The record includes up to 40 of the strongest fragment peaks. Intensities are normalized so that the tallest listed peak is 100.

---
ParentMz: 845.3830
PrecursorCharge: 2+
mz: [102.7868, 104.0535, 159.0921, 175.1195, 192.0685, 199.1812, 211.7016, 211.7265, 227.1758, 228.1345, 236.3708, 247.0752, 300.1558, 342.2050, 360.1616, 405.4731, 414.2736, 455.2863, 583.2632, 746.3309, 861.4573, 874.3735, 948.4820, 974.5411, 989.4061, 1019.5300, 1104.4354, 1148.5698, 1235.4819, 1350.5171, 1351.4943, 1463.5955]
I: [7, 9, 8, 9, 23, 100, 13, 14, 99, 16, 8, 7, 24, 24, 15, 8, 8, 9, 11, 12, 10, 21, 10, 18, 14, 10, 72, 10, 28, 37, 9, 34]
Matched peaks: 199.1812 [a2], 227.1758 [b2], 1104.4354 [y8], 1350.5171 [y10], 1463.5955 [y11], 1235.4819 [y9], 342.2050 [internal LLD], 874.3735 [y6], 360.1616 [internal LDM], 989.4061 [y7], 746.3309 [y5], 583.2632 [y4], 104.0535 [M immonium], 455.2863 [b4], 175.1195 [y1], 247.0752 [internal DM]
Possible peptides:
- ILLDMN[Deamidated]DQYYNMR, very strong, 99%
Modifications: deamidation on N6; Precursor mass error: -1.4 ppm; Bonds covered: 9 of 12; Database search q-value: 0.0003; Organism: Bacillus subtilis; Measured neutral mass: 1688.751 Da; Order taken from the database: Y10-M12

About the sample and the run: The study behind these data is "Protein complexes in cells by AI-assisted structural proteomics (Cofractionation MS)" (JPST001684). The sample was prepared from Bacillus subtilis subsp. subtilis str. 168. Sample conditions: strain: 168. The proteins were cleaved with trypsin. Data acquired on Q Exactive.